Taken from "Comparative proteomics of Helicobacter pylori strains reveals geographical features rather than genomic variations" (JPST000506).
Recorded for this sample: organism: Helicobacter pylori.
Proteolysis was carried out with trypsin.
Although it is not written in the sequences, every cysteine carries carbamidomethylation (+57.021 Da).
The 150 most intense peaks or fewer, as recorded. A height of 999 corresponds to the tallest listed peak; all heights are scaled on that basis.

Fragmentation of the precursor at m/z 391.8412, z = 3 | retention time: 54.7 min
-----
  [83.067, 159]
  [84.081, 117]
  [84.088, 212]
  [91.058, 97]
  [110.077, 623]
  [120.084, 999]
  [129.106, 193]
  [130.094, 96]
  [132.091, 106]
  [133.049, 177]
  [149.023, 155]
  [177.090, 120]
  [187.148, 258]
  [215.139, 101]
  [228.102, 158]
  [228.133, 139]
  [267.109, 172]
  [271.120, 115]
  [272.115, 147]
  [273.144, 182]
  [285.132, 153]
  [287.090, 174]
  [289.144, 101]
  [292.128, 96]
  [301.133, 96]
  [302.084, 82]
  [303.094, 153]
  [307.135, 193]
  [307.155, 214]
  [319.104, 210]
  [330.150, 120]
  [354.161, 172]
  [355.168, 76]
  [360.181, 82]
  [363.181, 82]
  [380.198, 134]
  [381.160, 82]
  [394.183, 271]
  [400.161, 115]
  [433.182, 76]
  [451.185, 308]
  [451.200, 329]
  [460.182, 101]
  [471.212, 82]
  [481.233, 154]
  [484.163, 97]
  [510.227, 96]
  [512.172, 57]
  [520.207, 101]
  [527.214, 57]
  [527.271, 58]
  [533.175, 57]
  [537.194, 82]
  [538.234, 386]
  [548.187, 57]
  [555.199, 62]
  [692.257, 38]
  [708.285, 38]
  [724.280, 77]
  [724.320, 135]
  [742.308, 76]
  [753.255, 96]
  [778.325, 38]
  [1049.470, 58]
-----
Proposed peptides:
#1 GCTLGFSGSCK (probable)
Theoretical neutral mass: 1172.4954 Da; Intensity explained: 28%; Cleavages seen: 5 of 10; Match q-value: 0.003; Protein match: Putative beta-lactamase HcpD (hcpD, O24968)
Labelled peaks: imm(F) 120.084 | y5 538.234 | y4 451.200 | y3 394.183 | b3 319.104 | y7-H2O 724.320 | imm(K-NH3) 84.081 | b5-H2O 471.212 | y4-H2O 433.182 | y7 742.308